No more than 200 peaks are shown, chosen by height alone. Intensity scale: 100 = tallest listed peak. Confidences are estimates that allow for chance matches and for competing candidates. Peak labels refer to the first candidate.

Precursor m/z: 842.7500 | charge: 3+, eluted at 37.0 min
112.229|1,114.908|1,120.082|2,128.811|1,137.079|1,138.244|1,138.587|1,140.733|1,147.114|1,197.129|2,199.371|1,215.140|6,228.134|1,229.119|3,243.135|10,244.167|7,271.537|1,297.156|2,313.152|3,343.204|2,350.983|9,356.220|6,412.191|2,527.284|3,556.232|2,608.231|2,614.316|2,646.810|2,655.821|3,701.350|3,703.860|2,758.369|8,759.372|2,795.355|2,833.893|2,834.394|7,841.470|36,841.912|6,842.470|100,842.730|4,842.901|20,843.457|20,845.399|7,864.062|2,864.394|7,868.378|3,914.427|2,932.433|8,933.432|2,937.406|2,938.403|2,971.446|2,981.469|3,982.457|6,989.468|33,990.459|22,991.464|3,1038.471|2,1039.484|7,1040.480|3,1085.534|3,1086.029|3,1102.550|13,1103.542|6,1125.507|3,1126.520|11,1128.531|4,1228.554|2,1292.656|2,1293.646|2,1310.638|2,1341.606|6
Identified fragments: y1 +K = 147.114 | y2 +P = 244.167 | y5 +GPE = 527.284 | y6 +S = 614.316 | y7 +S = 701.350 | y8 +G = 758.369 | y9 +S = 845.399 | y10 +S = 932.433 | y11 +G = 989.468 | y12 +L = 1102.550 | y23++ = 1085.534 | b2 +EI = 243.135 | b3 +L = 356.220 | b13 = 1310.638 | y10-H2O = 914.427 | y11-H2O = 971.446 | a2 = 215.140 | PAQ internal = 297.156 | PSQ internal = 313.152 | y8 isotope = 759.372 | y10 isotope = 933.432 | y23++ isotope = 1086.029
Best hit: EILPSQSGPAQDSLLGSSGSSGPEPK at M+1
Assignment confidence: leaning
Next best: EILPSQ[Deamidated]SGPAQDSLLGSSGSSGPEPK - doubtful; EILPSQSGPAQ[Deamidated]DSLLGSSGSSGPEPK - doubtful
Protein: Ataxin-7-like protein 1 (ATXN7L1, Q9ULK2); Protein's organism: Homo sapiens; Precursor neutral mass: 2525.228 Da (M+1 peak)

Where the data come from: Organism of origin: Homo sapiens. Enzymatic digestion was performed using trypsin. MS2 fragmentation method: HCD.